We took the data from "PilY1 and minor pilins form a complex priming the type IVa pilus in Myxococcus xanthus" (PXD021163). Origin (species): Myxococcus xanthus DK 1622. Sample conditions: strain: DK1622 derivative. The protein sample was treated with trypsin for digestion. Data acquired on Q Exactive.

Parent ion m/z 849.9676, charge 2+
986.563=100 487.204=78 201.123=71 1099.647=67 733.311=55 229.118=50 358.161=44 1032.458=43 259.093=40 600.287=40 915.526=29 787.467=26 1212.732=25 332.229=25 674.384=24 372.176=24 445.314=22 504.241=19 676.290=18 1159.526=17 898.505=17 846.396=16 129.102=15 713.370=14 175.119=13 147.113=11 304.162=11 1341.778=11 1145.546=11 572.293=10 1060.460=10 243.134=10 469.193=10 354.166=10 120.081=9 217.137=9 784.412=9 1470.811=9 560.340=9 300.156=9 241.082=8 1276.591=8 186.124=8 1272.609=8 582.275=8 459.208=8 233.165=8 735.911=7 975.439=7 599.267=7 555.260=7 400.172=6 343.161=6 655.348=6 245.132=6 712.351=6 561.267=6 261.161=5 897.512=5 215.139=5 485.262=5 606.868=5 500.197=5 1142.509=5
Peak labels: 986.563 is y(9), 487.204 is b(4), 201.123 is a(2), 1099.647 is y(10), 229.118 is b(2), 358.161 is b(3), 259.093 is int(EE), 600.287 is b(5), 915.526 is y(8), 787.467 is y(7), 1212.732 is y(11), 332.229 is y(3), 674.384 is y(6), 372.176 is int(IEE), 445.314 is y(4), 898.505 is y(8)-NH3, 129.102 is y(1)-H2O, 713.370 is b(6), 147.113 is y(1), 1341.778 is y(12), 572.293 is a(5), 243.134 is int(IE), 469.193 is b(4)-H2O, 354.166 is int(IEE-H2O), 784.412 is b(7), 1470.811 is y(13), 560.340 is y(5), 241.082 is int(EE-H2O), 186.124 is int(GK), 582.275 is b(5)-H2O, 459.208 is a(4), 735.911 is y(13)++, 343.161 is int(IND), 897.512 is y(8)-H2O, 215.139 is int(IE-CO), 485.262 is int(IEEL), 606.868 is y(11)++
Putative IDs: {"DIEELLAQINDIGKK": "99%"}
Modified residues: none | Molecular formula: C74H127N19O26 | Explained intensity: 72% | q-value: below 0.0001 | Protein's organism: Myxococcus xanthus | Residues whose order the peaks leave open: D1-I2, G13-K14
Probably mixed in: LFNADPDTDAVIMIGEIGGDAEER [z=3] - 175.119 is y(1), 261.161 is b(2), 304.162 is y(2), 504.241 is y(4), 561.267 is b(5), 676.290 is y(6), 733.311 is y(7), 846.396 is y(8), 975.439 is y(9), 1032.458 is y(10), 1060.460 is b(10), 1145.546 is y(11), 1159.526 is b(11), 1272.609 is b(12), 1276.591 is y(12)